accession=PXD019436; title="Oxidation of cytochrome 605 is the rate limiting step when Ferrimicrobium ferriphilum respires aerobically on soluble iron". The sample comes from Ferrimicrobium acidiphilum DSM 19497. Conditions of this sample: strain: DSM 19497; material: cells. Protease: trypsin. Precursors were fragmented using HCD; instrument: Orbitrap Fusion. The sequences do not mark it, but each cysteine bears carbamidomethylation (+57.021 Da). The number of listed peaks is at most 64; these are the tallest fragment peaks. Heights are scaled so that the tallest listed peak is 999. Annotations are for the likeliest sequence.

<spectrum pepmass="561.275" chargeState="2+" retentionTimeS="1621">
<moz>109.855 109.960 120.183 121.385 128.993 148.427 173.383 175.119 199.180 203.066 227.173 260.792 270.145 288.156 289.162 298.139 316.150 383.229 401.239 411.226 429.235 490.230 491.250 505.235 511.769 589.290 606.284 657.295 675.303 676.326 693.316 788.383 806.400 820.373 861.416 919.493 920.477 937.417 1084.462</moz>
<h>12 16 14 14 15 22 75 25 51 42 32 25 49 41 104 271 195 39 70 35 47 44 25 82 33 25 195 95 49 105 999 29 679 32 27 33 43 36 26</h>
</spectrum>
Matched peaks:
175.119  y1 +R
289.162  y3 +GG
505.235  y5 +TD
606.284  y6 +T
693.316  y7 +S
806.400  y8 +L
919.493  y9 +I
203.066  b2 +N(+0.98)S
316.150  b3 +I
429.235  b4 +L
675.303  y7-H2O
788.383  y8-H2O
298.139  b3-H2O
411.226  b4-H2O
288.156  a3
401.239  a4
Likeliest peptide: N(+0.98)SILSTTDGGR
P(correct): 0.98
Explained intensity: 77%; Bonds covered: 7 of 10; Protein match: Ycf48-like protein (hcf1364, A0A0D8FQT2); Location: 464-474; Measured neutral mass: 1120.535 Da